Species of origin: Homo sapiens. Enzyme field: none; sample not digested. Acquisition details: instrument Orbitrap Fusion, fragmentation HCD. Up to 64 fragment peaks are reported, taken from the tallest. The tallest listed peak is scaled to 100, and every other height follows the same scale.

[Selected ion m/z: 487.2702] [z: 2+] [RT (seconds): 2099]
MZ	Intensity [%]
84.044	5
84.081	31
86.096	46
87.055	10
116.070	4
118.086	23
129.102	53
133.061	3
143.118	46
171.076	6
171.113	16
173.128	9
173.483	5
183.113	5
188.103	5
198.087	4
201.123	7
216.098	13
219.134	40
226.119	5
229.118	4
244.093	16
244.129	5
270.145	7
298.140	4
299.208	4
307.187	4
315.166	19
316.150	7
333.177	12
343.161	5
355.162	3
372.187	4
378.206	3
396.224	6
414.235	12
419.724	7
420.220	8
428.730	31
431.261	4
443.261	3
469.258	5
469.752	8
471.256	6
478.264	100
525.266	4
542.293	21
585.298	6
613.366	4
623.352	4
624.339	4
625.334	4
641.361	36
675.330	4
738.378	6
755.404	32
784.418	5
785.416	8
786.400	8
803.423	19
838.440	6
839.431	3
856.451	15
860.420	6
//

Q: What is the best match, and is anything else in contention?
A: GLKDQVNTV
P(correct): 0.99
Alternatives: nothing close

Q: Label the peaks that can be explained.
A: 84.044: immonium Q-NH3, 84.081: immonium K-NH3, 86.096: immonium L/I, 87.055: immonium N, 118.086: y1, 143.118: a2, 171.113: b2, 188.103: internal NT-CO, 198.087: internal NT-H2O, 201.123: y2-H2O, 216.098: internal NT, 219.134: y2, 244.093: internal DQ, 244.129: internal KD, 299.208: b3, 315.166: y3-H2O, 316.150: y3-NH3, 333.177: y3, 343.161: internal DQV, 372.187: internal KDQ, 378.206: b7++, 396.224: b4-H2O, 414.235: b4, 419.724: b8-H2O++, 420.220: b8-NH3++, 428.730: b8++, 471.256: internal KDQV, 478.264: p-H2O++, 525.266: b5-NH3, 542.293: b5, 613.366: a6, 623.352: b6-H2O, 624.339: b6-NH3, 641.361: b6, 675.330: y6, 738.378: b7-NH3, 755.404: b7, 785.416: y7-H2O, 786.400: y7-NH3, 803.423: y7, 838.440: b8-H2O, 839.431: b8-NH3, 856.451: b8